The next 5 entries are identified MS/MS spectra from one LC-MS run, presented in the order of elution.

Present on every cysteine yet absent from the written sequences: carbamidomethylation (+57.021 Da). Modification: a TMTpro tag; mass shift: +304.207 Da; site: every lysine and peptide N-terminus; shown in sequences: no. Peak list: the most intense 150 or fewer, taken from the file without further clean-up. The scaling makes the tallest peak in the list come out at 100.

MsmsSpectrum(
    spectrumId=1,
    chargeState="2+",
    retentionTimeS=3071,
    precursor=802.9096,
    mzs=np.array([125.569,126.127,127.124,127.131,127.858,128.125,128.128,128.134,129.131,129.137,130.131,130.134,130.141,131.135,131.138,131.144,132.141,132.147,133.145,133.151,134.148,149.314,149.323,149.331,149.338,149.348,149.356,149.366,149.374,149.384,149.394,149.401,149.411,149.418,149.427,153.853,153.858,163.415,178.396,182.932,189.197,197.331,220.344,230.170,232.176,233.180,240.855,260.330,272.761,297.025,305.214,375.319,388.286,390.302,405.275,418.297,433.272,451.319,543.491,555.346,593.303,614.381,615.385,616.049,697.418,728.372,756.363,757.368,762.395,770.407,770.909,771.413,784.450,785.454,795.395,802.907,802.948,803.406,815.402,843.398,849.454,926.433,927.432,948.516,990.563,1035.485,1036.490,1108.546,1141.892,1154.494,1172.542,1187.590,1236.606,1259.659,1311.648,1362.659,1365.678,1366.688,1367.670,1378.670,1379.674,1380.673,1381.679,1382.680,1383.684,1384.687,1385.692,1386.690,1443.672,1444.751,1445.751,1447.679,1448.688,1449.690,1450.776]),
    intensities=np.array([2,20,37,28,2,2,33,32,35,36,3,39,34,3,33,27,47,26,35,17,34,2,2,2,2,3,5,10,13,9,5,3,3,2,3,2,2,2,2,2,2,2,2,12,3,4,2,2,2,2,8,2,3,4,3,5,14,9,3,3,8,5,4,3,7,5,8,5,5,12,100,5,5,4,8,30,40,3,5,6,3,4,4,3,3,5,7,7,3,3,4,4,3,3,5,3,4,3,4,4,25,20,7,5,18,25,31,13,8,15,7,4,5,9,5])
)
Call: QCYSM[Oxidation]YK with an M+1 precursor [very likely]
Calculated mass: 1602.8031 Da | Protein match: Vacuolar fusion protein CCZ1 homolog (CCZ1, P86791) | Position in protein: 140-146 | Order not fixed by the main ion series: none
Annotation:
parent-CH4SO++ isotope 770.91
reporter 132.14
reporter 130.13
reporter 127.12
reporter 129.14
reporter 129.13
reporter 133.15
reporter 134.15
reporter 130.14
reporter 128.13
reporter 131.14
reporter 128.13
reporter 127.13
reporter 131.14
reporter 132.15
reporter 126.13
reporter 133.15
b1 433.27
parent-CH4SO++ 770.41
y1 451.32
b3 756.36
b2 593.30
whole tag 305.21
y3-CH4SO 697.42
b4 843.40
b3 isotope 757.37
y4-CH4SO 784.45
y2 614.38
parent-CH4SO++ 2nd isotope 771.41
a4 815.40
a3 728.37
b5-CH4SO isotope 927.43
y2 isotope 615.39
y4-CH4SO isotope 785.45
b5-CH4SO 926.43
a1 405.28
reporter 130.13
reporter 131.14
reporter 128.13

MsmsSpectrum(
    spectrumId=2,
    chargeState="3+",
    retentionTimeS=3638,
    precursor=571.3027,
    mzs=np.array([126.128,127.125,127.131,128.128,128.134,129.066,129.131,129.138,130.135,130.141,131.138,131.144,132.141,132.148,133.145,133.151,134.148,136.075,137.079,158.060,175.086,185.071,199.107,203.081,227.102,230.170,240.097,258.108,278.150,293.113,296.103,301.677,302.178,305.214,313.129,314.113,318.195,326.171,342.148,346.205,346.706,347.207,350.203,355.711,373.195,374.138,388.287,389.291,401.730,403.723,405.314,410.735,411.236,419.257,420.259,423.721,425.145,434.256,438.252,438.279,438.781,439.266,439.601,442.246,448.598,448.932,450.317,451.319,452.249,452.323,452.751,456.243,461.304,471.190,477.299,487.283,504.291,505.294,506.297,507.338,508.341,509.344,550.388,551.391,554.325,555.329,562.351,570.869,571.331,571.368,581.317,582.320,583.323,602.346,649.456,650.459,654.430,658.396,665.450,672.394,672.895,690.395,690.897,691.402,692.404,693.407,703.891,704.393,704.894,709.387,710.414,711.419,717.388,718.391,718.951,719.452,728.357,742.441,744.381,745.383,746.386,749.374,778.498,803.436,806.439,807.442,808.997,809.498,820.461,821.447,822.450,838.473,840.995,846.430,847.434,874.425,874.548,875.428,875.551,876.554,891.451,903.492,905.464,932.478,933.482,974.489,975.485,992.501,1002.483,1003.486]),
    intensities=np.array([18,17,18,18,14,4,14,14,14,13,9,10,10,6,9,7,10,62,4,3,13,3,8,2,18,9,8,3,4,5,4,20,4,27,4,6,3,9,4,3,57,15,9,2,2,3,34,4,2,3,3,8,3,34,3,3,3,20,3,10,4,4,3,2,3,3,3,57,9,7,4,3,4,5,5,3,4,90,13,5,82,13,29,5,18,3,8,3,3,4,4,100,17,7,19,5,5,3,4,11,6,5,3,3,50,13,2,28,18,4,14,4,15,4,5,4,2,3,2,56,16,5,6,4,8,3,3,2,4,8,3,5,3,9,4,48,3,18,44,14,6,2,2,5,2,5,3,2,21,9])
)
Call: NYYEQW[Oxidation]GK [very likely]
Calculated mass: 1710.8863 Da | Protein match: Heterogeneous nuclear ribonucleoproteins A2/B1 (HNRNPA2B1, P22626) | Position in protein: 39-46 | Order not fixed by the main ion series: none
Annotation:
b2 582.32
y2 508.34
Y immonium 136.08
y1 451.32
b3 745.38
y3-H2O 692.40
b4 874.43
b1 419.26
whole tag 305.21
b5 1002.48
a2 554.33
reporter 127.13
b4 isotope 875.43
reporter 128.13
reporter 126.13
b2 isotope 583.32
reporter 127.13
b3 isotope 746.39
a3 717.39
reporter 129.13
reporter 128.13
reporter 129.14
y3 710.41
reporter 130.14
y3-H2O isotope 693.41
y2 isotope 509.34
reporter 130.14
reporter 132.14
reporter 131.14
reporter 134.15
reporter 133.15
reporter 131.14
b5 isotope 1003.49
a4 846.43
internal-EQ-H2O 240.10
y4-NH3 821.45
y1 isotope 452.32
reporter 133.15
reporter 132.15
internal-YE 293.11
y4 838.47
a5 974.49
Y immonium isotope 137.08
y3 isotope 711.42
a3 isotope 718.39
a4 isotope 847.43
y4-H2O 820.46
a2 isotope 555.33
a5 isotope 975.49
internal-EQ 258.11
b1 isotope 420.26
y4-NH3 isotope 822.45
y3++ 355.71
b3-NH3 728.36

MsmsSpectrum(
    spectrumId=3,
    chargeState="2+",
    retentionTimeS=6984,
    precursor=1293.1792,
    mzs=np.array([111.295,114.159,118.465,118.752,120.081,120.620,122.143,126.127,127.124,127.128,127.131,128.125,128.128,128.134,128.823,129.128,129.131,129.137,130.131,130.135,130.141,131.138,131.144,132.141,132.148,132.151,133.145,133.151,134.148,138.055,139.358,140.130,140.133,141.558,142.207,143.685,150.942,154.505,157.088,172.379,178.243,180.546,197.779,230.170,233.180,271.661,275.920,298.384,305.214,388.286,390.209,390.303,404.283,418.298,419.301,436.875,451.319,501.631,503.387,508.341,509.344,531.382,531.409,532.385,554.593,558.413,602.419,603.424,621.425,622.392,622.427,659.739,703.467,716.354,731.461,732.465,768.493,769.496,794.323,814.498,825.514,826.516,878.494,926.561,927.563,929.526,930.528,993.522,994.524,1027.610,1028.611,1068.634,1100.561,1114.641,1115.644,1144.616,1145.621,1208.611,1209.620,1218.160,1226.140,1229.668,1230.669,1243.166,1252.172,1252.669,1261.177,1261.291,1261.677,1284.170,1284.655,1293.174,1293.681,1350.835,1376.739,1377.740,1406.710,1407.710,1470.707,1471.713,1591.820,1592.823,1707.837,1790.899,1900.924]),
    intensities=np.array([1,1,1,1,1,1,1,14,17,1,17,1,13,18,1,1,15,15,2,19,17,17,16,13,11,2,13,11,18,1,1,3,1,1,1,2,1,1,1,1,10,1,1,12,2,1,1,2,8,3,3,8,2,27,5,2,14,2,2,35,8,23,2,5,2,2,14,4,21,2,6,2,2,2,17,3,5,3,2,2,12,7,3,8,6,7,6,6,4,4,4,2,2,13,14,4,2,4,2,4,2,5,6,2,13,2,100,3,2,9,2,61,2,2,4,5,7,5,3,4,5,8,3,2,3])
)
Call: LLAEM[Oxidation]DSQFDSTTGFLGK with an M+1 precursor [near certain]
Calculated mass: 2583.3388 Da | Protein match: BET1 homolog (BET1, O15155) | Position in protein: 63-80 | Order not fixed by the main ion series: S7-Q8
Annotation:
y2 508.34
b1 418.30
b2 531.38
y3 621.43
reporter 130.14
reporter 134.15
reporter 128.13
reporter 131.14
reporter 130.14
b4 731.46
reporter 127.12
reporter 127.13
reporter 131.14
reporter 129.14
reporter 129.13
reporter 126.13
b3 602.42
y8 isotope 1115.64
y1 451.32
reporter 132.14
reporter 128.13
reporter 133.15
y8 1114.64
y5 825.51
reporter 132.15
reporter 133.15
parent-NH3++ 1284.17
y6 926.56
a1 390.30
whole tag 305.21
y12 isotope 1592.82
y2 isotope 509.34
y5 isotope 826.52
b6-CH4SO 929.53
b10-CH4SO 1406.71
b6 993.52
y6 isotope 927.56
y9 isotope 1230.67
b6-CH4SO isotope 930.53
y3 isotope 622.43
y9 1229.67
b10-CH4SO isotope 1407.71
y10 isotope 1377.74
b2 isotope 532.39
y12 1591.82
y4 768.49
b1 isotope 419.30
b8-CH4SO 1144.62
y10 1376.74
y7 1027.61
y7 isotope 1028.61
b3 isotope 603.42
b8 1208.61
b6 isotope 994.52
b10 isotope 1471.71
b4 isotope 732.47
b10 1470.71
b5 878.49
y4 isotope 769.50
b8-CH4SO isotope 1145.62
a2 503.39
b8 isotope 1209.62
b5-CH4SO 814.50
a4 703.47
reporter 132.15
reporter 130.13
reporter 127.13
reporter 129.13
reporter 128.13
F immonium 120.08

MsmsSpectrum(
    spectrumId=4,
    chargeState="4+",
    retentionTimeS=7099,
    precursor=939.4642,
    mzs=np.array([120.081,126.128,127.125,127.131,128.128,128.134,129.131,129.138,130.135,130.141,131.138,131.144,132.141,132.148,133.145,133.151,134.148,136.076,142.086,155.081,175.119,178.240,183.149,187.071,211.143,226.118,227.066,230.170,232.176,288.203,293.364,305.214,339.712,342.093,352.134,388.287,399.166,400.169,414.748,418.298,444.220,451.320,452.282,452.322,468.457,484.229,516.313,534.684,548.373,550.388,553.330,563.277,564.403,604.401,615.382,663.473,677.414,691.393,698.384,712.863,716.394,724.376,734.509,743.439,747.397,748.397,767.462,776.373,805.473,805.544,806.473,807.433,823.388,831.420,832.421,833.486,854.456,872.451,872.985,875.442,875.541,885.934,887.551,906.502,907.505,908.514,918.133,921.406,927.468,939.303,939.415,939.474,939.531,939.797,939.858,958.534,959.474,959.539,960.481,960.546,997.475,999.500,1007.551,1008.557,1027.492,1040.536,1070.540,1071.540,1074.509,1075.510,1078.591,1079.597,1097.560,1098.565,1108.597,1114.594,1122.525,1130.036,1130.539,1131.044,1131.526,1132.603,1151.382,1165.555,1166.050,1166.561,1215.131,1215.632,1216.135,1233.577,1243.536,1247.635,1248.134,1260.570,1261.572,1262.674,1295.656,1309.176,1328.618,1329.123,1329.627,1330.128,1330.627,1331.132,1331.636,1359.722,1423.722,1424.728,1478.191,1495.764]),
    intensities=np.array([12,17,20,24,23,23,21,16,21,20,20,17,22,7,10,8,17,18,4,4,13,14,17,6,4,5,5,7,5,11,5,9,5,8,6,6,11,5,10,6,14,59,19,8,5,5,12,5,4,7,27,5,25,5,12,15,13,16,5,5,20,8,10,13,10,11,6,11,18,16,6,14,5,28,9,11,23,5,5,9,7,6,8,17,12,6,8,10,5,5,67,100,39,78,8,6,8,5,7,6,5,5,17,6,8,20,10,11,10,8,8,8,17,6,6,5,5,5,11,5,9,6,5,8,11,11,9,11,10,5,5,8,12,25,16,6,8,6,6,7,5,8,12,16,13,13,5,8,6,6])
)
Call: FTYDQDGEPIQTFHFQAPTM[Oxidation]ATYQVVELR with an M+2 precursor [near certain]
Calculated mass: 3751.8153 Da | Protein match: SUN domain-containing protein 2 (SUN2, Q9UH99) | Position in protein: 665-693 | Order not fixed by the main ion series: P9-Q16, P18-M20, V26-E27
Annotation:
b4 831.42
b2 553.33
b8 1260.57
reporter 127.13
reporter 128.13
reporter 128.13
reporter 132.14
reporter 130.14
reporter 129.13
b3 716.39
reporter 131.14
reporter 130.14
reporter 127.13
b1 452.28
Y immonium 136.08
y8 1007.55
reporter 126.13
y7 906.50
reporter 131.14
reporter 134.15
b8 isotope 1261.57
reporter 129.14
internal-FQAP 444.22
y1 175.12
y12-CH4SO 1359.72
y6 743.44
y7 isotope 907.51
y4 516.31
F immonium 120.08
y5 615.38
b16++ isotope 1130.54
y2 288.20
b17++ 2nd isotope 1166.56
b17++ isotope 1166.05
reporter 133.15
b6 1074.51
whole tag 305.21
b4 isotope 832.42
b7 1131.53
b17++ 1165.56
y9 1078.59
y9 isotope 1079.60
reporter 133.15
b5 959.47
y12 isotope 1424.73
b6 isotope 1075.51
internal-PIQTFH 724.38
reporter 132.15
b5 isotope 960.48
y7 2nd isotope 908.51
y8 isotope 1008.56
y11-CH4SO 1262.67
internal-HFQA 484.23
b8-NH3 1243.54
b16++ 2nd isotope 1131.04
b3-H2O 698.38
y12 1423.72
b16++ 1130.04

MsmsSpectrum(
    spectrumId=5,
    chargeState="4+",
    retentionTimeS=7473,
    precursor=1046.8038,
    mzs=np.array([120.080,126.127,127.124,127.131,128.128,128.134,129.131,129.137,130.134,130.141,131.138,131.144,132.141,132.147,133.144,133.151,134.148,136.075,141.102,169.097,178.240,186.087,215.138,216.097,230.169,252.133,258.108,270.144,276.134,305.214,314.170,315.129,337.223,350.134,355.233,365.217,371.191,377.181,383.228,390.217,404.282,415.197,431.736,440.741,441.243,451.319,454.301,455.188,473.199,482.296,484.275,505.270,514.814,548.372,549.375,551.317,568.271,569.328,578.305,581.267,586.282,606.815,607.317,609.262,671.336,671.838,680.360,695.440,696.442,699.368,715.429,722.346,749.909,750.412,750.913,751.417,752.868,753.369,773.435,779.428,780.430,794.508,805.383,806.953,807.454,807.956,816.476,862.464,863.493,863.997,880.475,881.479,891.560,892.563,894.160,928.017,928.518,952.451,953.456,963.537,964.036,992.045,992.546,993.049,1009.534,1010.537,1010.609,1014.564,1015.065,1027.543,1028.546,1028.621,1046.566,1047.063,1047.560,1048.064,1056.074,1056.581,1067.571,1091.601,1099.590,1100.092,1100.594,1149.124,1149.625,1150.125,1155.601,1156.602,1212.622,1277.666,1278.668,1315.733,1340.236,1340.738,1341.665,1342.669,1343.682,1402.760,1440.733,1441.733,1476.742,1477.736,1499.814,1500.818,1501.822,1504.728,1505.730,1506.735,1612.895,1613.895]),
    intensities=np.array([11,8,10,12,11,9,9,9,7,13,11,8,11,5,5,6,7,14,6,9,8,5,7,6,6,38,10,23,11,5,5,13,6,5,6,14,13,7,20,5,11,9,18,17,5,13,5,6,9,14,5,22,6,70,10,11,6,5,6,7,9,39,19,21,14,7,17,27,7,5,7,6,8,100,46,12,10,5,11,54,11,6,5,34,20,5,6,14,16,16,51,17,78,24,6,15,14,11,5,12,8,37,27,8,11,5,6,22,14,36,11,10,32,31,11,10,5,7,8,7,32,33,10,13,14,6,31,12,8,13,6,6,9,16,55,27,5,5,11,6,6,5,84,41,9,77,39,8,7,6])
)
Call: VM[Oxidation]EVTFQGEYPATLVSQGAEIIPSGTEHPVFPK with an M+1 precursor [near certain]
Calculated mass: 4182.1844 Da | Protein match: FMR1-interacting protein NUFIP2 (NUFIP2, Q7Z417) | Position in protein: 531-563 | Order not fixed by the main ion series: P11-L14, G25-E27
Annotation:
y11++ 750.41
y11 1499.81
y5 891.56
b10 1504.73
y2 548.37
b9 1341.67
b4 779.43
b5 880.48
y11++ isotope 750.91
y11 isotope 1500.82
b10 isotope 1505.73
internal-PAT-H2O 252.13
y16++ 992.05
b6 1027.54
y12++ 806.95
y18++ isotope 1100.09
y18++ 1099.59
b7 1155.60
y16++ isotope 992.55
y3 695.44
b9 isotope 1342.67
y5 isotope 892.56
internal-PAT 270.14
internal-PSGTEH 609.26
internal-PATL 383.23
y12++ isotope 807.45
b3 680.36
b5 isotope 881.48
y23++ isotope 1340.74
y13++ isotope 864.00
y13++ 863.49
y14++ 928.02
y19++ isotope 1149.63
y14++ isotope 928.52
internal-PATLV 482.30
Y immonium 136.08
b5-H2O 862.46
y19++ 1149.12
reporter 130.14
internal-GAEI 371.19
b9-CH4SO 1277.67
internal-QGE 315.13
y1 451.32
y11++ 2nd isotope 751.42
b7 isotope 1156.60
reporter 127.13
y15++ 963.54
reporter 132.14
b6 isotope 1028.55
b2 551.32
reporter 131.14
F immonium 120.08
b4 isotope 780.43
b6-H2O 1009.53
internal-FQ 276.13
b1 404.28
reporter 128.13
b10-CH4SO 1440.73
internal-GAE 258.11
y6 1028.62
y2 isotope 549.38
y18++ 2nd isotope 1100.59
reporter 127.12
reporter 128.13
y23++ 1340.24
reporter 129.13
internal-PA 169.10
y11 2nd isotope 1501.82
reporter 129.14
reporter 131.14
y16++ 2nd isotope 993.05
b10 2nd isotope 1506.74
reporter 126.13
y15++ isotope 964.04
b8 1212.62
reporter 130.13
y12 1612.90
reporter 134.15
y17++ isotope 1056.58
b4-CH4SO 715.43
internal-TL 215.14
y3 isotope 696.44
internal-TFQ 377.18
b7-CH4SO 1091.60
y4 794.51
b10-CH4SO isotope 1441.73
y9 1315.73
reporter 133.15
y12 isotope 1613.90
internal-PA-CO 141.10
y6++ 514.81
a10 1476.74
b5-CH4SO 816.48
y19++ 2nd isotope 1150.13
b9-CH4SO isotope 1278.67
internal-SQ 216.10
y12++ 2nd isotope 807.96
y10 1402.76
reporter 133.14
b9 2nd isotope 1343.68
b6-H2O isotope 1010.54
reporter 132.15
y17++ 1056.07
whole tag 305.21
internal-QG 186.09
internal-GEY 350.13
a10 isotope 1477.74
internal-PATLVS 569.33
internal-AEI 314.17

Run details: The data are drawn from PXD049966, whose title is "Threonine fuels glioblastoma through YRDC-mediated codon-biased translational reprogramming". The sample derives from Homo sapiens. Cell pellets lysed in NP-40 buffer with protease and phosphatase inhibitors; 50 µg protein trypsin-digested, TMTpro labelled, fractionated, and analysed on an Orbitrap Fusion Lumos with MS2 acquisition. Experimental condition: strain: GSC456; material: glioblastoma stem cells; health: glioblastoma; fraction: 04. Protease: trypsin. Instrument = Orbitrap Fusion Lumos; fragmentation = HCD.